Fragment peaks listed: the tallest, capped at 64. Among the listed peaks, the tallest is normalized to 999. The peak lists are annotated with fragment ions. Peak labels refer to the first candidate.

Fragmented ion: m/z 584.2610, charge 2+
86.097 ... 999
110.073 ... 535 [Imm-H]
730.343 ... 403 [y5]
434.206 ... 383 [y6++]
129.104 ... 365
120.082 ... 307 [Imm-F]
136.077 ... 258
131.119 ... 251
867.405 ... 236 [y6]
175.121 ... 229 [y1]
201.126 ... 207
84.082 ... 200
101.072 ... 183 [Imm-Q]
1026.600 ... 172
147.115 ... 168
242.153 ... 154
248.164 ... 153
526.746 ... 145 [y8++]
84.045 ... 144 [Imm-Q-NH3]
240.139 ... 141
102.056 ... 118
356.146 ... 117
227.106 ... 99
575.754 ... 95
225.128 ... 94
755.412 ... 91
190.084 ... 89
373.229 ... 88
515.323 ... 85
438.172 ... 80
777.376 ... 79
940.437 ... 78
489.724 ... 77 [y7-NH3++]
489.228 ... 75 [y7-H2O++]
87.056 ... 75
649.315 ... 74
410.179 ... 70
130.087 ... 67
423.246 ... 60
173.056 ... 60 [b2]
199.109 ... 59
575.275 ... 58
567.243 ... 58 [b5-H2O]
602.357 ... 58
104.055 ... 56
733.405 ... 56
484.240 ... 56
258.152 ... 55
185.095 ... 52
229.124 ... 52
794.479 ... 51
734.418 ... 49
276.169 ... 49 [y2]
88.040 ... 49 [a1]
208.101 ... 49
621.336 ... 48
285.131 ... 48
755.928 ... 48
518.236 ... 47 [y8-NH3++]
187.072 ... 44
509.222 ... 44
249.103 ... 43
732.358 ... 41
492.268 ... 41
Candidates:
- DGQHFC[+57.0215]FTR | very strong, 99%
Modifications: carbamidomethylation on C6
Monoisotopic mass: 1166.4927 Da
Error: +12.6 ppm
Explained intensity: 35%
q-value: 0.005
Protein match: Aldehyde dehydrogenase X, mitochondrial (ALDH1B1, P30837)
Position in protein: 164-172
Taxon: Homo sapiens
Peptide ends: one end was not made by the enzyme
Stretches of unproven order: F5-F7

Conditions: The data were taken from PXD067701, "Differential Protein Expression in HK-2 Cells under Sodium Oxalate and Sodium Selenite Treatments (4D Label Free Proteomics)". Source organism: Homo sapiens. The sample: strain: HK-2; material: cells. Digestion was done with trypsin. The instrument in this experiment was Q Exactive; ions were fragmented by HCD.